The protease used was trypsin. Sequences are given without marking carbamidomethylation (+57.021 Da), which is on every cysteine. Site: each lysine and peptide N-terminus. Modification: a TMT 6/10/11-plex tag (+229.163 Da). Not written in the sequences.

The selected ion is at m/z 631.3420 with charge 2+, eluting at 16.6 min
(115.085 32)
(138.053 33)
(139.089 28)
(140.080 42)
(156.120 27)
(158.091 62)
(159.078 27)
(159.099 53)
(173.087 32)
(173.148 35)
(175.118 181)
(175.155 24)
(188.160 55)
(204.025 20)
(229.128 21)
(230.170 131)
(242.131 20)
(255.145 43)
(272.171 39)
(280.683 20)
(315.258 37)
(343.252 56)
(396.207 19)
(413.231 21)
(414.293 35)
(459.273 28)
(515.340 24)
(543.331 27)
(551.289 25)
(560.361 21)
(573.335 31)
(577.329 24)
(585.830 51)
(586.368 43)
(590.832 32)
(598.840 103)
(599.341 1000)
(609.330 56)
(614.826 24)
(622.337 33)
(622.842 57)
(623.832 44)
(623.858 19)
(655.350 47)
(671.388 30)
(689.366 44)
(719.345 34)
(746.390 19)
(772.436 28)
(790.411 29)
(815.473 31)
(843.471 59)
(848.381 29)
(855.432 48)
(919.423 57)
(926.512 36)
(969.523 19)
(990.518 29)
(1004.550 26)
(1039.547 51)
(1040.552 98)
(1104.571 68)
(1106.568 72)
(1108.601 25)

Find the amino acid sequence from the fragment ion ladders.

The precursor at m/z 631.3420, charge 2+, has a neutral mass of 1260.669 Da.

For the y series, read from the C-terminus and start from water plus a proton (19.018):
y1 175.118: +156.100 = R
y2 272.171: +97.053 = P
y(n) 719.345: +447.174 = unidentified residues
y(n) 848.381: +129.036 = E
y(n) 919.423: +71.042 = A
The last y ion falls 342.25 short of MH+, which corresponds to L/I with the terminal +229.16

b series, N-terminal end first, starting from the mass of a proton (1.007):
b1 343.252: +342.245 = L/I with the terminal +229.16
b2 414.293: +71.041 = A
b3 543.331: +129.038 = E
b4 671.388: +128.057 = Q
b5 772.436: +101.048 = T
b6 843.471: +71.035 = A
From the last b ion up to MH+ less water: 400.20 = unidentified residues

From b 843.471, y 272.171 and the neutral mass: 147.04 = M(+15.99)

The peptide assignment is IAEQTAM(ox)PR, for which the calculated mass is 1260.670 Da. The steps do not tell L from I, so the letters chosen there are not shown by the ladders.

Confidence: near certain
Annotation:
- y1-NH3, 158.091
- y1, 175.118
- intact tag, 230.170
- y2-NH3, 255.145
- y2, 272.171
- a1, 315.258
- b1, 343.252
- b2, 414.293
- a3, 515.340
- b3, 543.331
- precursor-CH4SO++, 599.341
- precursor-H2O++, 622.337
- y6-CH4SO, 655.350
- b4, 671.388
- y6, 719.345
- b5, 772.436
- a6, 815.473
- b6, 843.471
- y7, 848.381
- y8-CH4SO, 855.432
- y8, 919.423
- b7-CH4SO, 926.512